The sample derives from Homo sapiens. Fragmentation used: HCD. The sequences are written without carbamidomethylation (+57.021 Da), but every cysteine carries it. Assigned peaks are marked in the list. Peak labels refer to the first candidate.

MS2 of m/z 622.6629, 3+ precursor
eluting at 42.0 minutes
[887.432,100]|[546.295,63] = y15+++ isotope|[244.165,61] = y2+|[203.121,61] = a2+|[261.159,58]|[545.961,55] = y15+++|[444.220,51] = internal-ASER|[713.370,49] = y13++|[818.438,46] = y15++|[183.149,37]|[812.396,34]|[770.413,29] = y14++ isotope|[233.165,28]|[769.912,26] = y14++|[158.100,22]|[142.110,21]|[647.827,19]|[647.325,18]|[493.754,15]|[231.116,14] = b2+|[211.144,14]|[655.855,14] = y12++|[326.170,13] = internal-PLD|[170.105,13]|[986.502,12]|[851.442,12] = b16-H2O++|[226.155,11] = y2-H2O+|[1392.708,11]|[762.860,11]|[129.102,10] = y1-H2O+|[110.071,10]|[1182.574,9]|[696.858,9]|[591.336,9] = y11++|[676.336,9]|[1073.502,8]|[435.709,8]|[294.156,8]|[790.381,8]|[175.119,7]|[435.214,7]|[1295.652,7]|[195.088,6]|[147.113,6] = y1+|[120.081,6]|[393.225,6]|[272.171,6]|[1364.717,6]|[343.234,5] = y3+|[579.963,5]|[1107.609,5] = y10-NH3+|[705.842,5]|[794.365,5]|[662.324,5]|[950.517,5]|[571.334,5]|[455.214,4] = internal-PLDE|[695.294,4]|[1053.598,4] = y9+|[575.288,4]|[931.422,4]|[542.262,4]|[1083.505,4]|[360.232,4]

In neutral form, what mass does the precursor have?
First m/z − 1.00728, then × 3: 1864.967 Da.

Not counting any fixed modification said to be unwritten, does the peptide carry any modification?
None to report.

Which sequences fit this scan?
MVPLDEGASERPLQVPK, high